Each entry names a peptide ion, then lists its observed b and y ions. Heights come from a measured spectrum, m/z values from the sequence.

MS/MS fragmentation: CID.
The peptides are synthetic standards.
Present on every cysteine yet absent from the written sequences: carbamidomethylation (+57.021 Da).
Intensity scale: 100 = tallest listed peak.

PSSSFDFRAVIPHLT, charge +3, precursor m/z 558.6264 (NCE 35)
185.092 / 3.8 "b2+"
233.150 / 4.1 "y2+"
234.134 / 0.5 "y4++"
272.124 / 2.1 "b3+"
340.211 / 1.2 "y6++"
359.156 / 2.4 "b4+"
370.208 / 1.9 "y3+"
453.780 / 8.0 "y8++"
462.714 / 5.8 "b8++"
467.261 / 32.5 "y4+"
506.225 / 5.8 "b5+"
527.314 / 100.0 "y9++"
580.345 / 2.9 "y5+"
604.309 / 16.8 "b11++"
621.251 / 59.0 "b6+"
652.835 / 15.8 "b12++"
658.362 / 10.8 "y11++"
679.414 / 2.6 "y6+"
701.878 / 8.3 "y12++"
721.365 / 41.9 "b13++"
745.394 / 34.3 "y13++"
750.451 / 5.3 "y7+"
768.320 / 2.6 "b7+"
777.907 / 67.4 "b14++"
788.910 / 30.1 "y14++"
906.552 / 1.0 "y8+"
924.421 / 0.7 "b8+"
995.458 / 0.8 "b9+"
1053.620 / 0.3 "y9+"
1094.526 / 0.8 "b10+"
1168.647 / 0.1 "y10+"
1207.611 / 1.9 "b11+"
1304.663 / 0.1 "b12+"
1315.716 / 0.1 "y11+"

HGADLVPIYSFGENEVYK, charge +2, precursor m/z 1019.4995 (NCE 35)
310.176 / 1.3 "y2+"
381.152 / 6.0 "b4+"
409.245 / 0.5 "y3+"
483.756 / 0.2 "b9++"
494.236 / 6.4 "b5+"
538.287 / 0.5 "y4+"
593.304 / 52.2 "b6+"
652.330 / 3.0 "y5+"
690.357 / 0.8 "b7+"
723.351 / 0.8 "y12++"
750.859 / 0.1 "b14++"
781.373 / 0.6 "y6+"
803.441 / 5.3 "b8+"
815.381 / 3.4 "b15++"
829.427 / 0.9 "y14++"
838.394 / 4.3 "y7+"
922.459 / 0.5 "y16++"
946.447 / 0.8 "b17++"
966.504 / 9.1 "b9+"
985.463 / 3.3 "y8+"
1053.536 / 1.3 "b10+"
1072.495 / 7.8 "y9+"
1200.605 / 2.1 "b11+"
1235.558 / 7.3 "y10+"
1257.626 / 0.6 "b12+"
1348.642 / 2.7 "y11+"
1386.669 / 1.7 "b13+"
1445.695 / 100.0 "y12+"
1500.712 / 0.8 "b14+"
1544.763 / 8.0 "y13+"
1629.754 / 1.5 "b15+"
1657.847 / 5.5 "y14+"
1728.823 / 2.9 "b16+"
1772.874 / 2.0 "y15+"
1843.911 / 2.6 "y16+"
1891.886 / 1.6 "b17+"
1900.933 / 1.0 "y17+"

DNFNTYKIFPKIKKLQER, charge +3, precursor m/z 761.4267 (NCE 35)
216.614 / 0.2 "y3++"
230.077 / 8.1 "b2+"
273.156 / 0.5 "y4++"
304.162 / 2.7 "y2+"
337.203 / 1.6 "y5++"
377.146 / 6.9 "b3+"
401.251 / 7.1 "y6++"
432.220 / 11.1 "y3+"
442.201 / 1.3 "b7++"
457.793 / 16.1 "y7++"
491.188 / 2.8 "b4+"
521.840 / 9.5 "y8++"
545.304 / 36.0 "y4+"
570.367 / 60.4 "y9++"
572.277 / 2.3 "b9++"
592.236 / 8.6 "b5+"
620.803 / 5.3 "b10++"
643.901 / 33.6 "y10++"
673.399 / 78.6 "y5+"
684.851 / 2.9 "b11++"
700.443 / 54.4 "y11++"
741.393 / 40.8 "b12++"
755.299 / 3.2 "b6+"
764.490 / 5.8 "y12++"
801.494 / 59.1 "y6+"
805.440 / 15.1 "b13++"
846.022 / 68.8 "y13++"
869.488 / 18.9 "b14++"
883.394 / 3.3 "b7+"
896.546 / 67.7 "y14++"
914.578 / 32.8 "y7+"
926.030 / 10.4 "b15++"
953.567 / 100.0 "y15++"
990.059 / 6.5 "b16++"
996.479 / 15.9 "b8+"
1027.101 / 45.3 "y16++"
1042.673 / 8.3 "y8+"
1054.581 / 26.1 "b17++"
1139.726 / 23.0 "y9+"
1143.547 / 16.3 "b9+"
1240.600 / 0.6 "b10+"
1286.794 / 5.4 "y10+"
1368.695 / 5.2 "b11+"
1399.878 / 2.6 "y11+"
1481.779 / 2.1 "b12+"
1527.973 / 0.1 "y12+"
1609.874 / 0.2 "b13+"

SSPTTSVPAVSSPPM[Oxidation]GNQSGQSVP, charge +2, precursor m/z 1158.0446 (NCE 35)
373.172 / 0.8 "b4+"
474.219 / 1.2 "b5+"
487.251 / 1.0 "y5+"
561.251 / 1.5 "b6+"
574.283 / 0.8 "y6+"
660.320 / 69.7 "b7+"
702.342 / 0.8 "y7+"
757.373 / 0.6 "b8+"
828.410 / 10.0 "b9+"
873.406 / 1.9 "y9+"
927.478 / 89.0 "b10+"
1014.510 / 30.9 "b11+"
1020.441 / 1.0 "y10+"
1101.542 / 53.0 "b12+"
1117.494 / 1.9 "y11+"
1198.595 / 1.1 "b13+"
1214.547 / 56.6 "y12+"
1301.579 / 23.5 "y13+"
1388.611 / 76.2 "y14+"
1442.683 / 2.9 "b15+"
1487.679 / 11.0 "y15+"
1499.705 / 0.9 "b16+"
1558.717 / 5.2 "y16+"
1613.748 / 1.1 "b17+"
1655.769 / 100.0 "y17+"
1741.806 / 3.6 "b18+"
1828.838 / 1.7 "b19+"
1841.870 / 3.1 "y19+"
1942.917 / 1.0 "y20+"

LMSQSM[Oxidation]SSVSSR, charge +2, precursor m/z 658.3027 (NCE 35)
245.132 / 9.2 "b2+"
262.151 / 9.7 "y2+"
332.164 / 6.0 "b3+"
349.183 / 52.0 "y3+"
385.179 / 0.5 "y7++"
428.695 / 2.4 "y8++"
448.251 / 11.8 "y4+"
460.222 / 5.7 "b4+"
492.724 / 4.6 "y9++"
535.283 / 14.0 "y5+"
536.240 / 100.0 "y10++"
547.254 / 5.4 "b5+"
601.761 / 21.3 "y11++"
622.315 / 50.2 "y6+"
694.290 / 7.0 "b6+"
769.351 / 18.0 "y7+"
781.322 / 5.0 "b7+"
856.383 / 53.6 "y8+"
868.354 / 2.6 "b8+"
967.422 / 19.5 "b9+"
984.441 / 14.4 "y9+"
1054.454 / 13.0 "b10+"
1071.474 / 55.9 "y10+"
1141.486 / 2.5 "b11+"
1202.514 / 0.8 "y11+"

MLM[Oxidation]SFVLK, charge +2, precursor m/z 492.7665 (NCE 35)
147.113 / 2.1 "y1+"
245.132 / 18.7 "b2+"
260.197 / 4.5 "y2+"
297.186 / 0.1 "y5++"
359.265 / 3.2 "y3+"
370.704 / 3.9 "y6++"
392.167 / 8.0 "b3+"
427.246 / 21.5 "y7++"
479.199 / 1.4 "b4+"
506.334 / 3.5 "y4+"
593.366 / 33.5 "y5+"
626.268 / 1.3 "b5+"
725.336 / 4.2 "b6+"
740.401 / 100.0 "y6+"
838.420 / 6.3 "b7+"
853.485 / 21.7 "y7+"

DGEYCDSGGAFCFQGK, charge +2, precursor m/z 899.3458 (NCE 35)
302.098 / 11.7 "b3+"
332.193 / 10.9 "y3+"
465.162 / 14.0 "b4+"
479.261 / 38.2 "y4+"
486.224 / 1.0 "y9++"
529.740 / 1.1 "y10++"
587.253 / 0.4 "y11++"
625.192 / 16.5 "b5+"
639.292 / 94.3 "y5+"
667.269 / 11.3 "y12++"
740.219 / 39.3 "b6+"
748.800 / 94.9 "y13++"
786.360 / 100.0 "y6+"
813.322 / 7.1 "y14++"
827.251 / 24.6 "b7+"
841.832 / 5.1 "y15++"
857.397 / 28.6 "y7+"
884.273 / 12.5 "b8+"
914.419 / 40.0 "y8+"
941.294 / 9.7 "b9+"
971.440 / 74.0 "y9+"
1012.331 / 38.9 "b10+"
1058.472 / 62.5 "y10+"
1159.400 / 41.3 "b11+"
1173.499 / 73.8 "y11+"
1319.430 / 23.4 "b12+"
1333.530 / 62.3 "y12+"
1466.499 / 13.5 "b13+"
1496.593 / 8.1 "y13+"
1594.557 / 29.4 "b14+"
1625.636 / 0.1 "y14+"
1651.579 / 5.4 "b15+"
1682.657 / 0.1 "y15+"

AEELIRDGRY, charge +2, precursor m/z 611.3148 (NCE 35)
182.081 / 0.7 "y1+"
201.087 / 5.4 "b2+"
330.130 / 6.1 "b3+"
333.670 / 0.9 "y5++"
338.182 / 1.3 "y2+"
390.212 / 0.9 "y6++"
395.204 / 70.2 "y3+"
414.217 / 0.2 "b7++"
442.727 / 0.3 "b8++"
443.214 / 5.7 "b4+"
446.754 / 15.3 "y7++"
510.231 / 9.1 "y4+"
511.275 / 58.3 "y8++"
520.778 / 18.1 "b9++"
556.298 / 2.7 "b5+"
575.796 / 1.1 "y9++"
666.332 / 0.7 "y5+"
712.399 / 7.0 "b6+"
779.416 / 0.3 "y6+"
827.426 / 100.0 "b7+"
884.447 / 1.8 "b8+"
892.500 / 0.3 "y7+"
1021.543 / 0.2 "y8+"
1040.548 / 0.8 "b9+"

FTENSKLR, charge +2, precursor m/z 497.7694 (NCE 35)
175.119 / 15.7 "y1+"
249.123 / 25.1 "b2+"
252.169 / 1.3 "y4++"
288.203 / 23.2 "y2+"
309.190 / 7.7 "y5++"
354.172 / 0.7 "b6++"
373.711 / 45.3 "y6++"
378.166 / 4.2 "b3+"
410.714 / 2.8 "b7++"
416.298 / 16.9 "y3+"
424.235 / 83.3 "y7++"
492.209 / 3.0 "b4+"
503.330 / 22.4 "y4+"
579.241 / 5.2 "b5+"
617.373 / 66.0 "y5+"
707.336 / 3.5 "b6+"
746.416 / 100.0 "y6+"
820.420 / 13.4 "b7+"
847.463 / 13.9 "y7+"

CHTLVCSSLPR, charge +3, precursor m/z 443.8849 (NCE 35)
136.589 / 0.8 "y2++"
149.552 / 0.1 "b2++"
175.119 / 6.8 "y1+"
193.132 / 0.5 "y3++"
200.076 / 2.8 "b3++"
236.648 / 2.2 "y4++"
256.618 / 1.8 "b4++"
272.172 / 23.3 "y2+"
280.164 / 11.2 "y5++"
298.097 / 5.7 "b2+"
306.152 / 12.6 "b5++"
360.179 / 44.0 "y6++"
385.256 / 28.3 "y3+"
386.167 / 100.0 "b6++"
399.145 / 7.8 "b3+"
409.713 / 14.1 "y7++"
429.683 / 26.5 "b7++"
466.255 / 2.2 "y8++"
472.288 / 25.4 "y4+"
473.199 / 27.9 "b8++"
512.229 / 10.5 "b4+"
516.779 / 7.7 "y9++"
529.742 / 11.4 "b9++"
559.320 / 63.5 "y5+"
578.268 / 3.4 "b10++"
585.308 / 2.7 "y10++"
611.297 / 33.6 "b5+"
719.350 / 9.1 "y6+"
771.328 / 9.4 "b6+"
818.419 / 0.3 "y7+"
858.360 / 1.7 "b7+"
945.392 / 0.3 "b8+"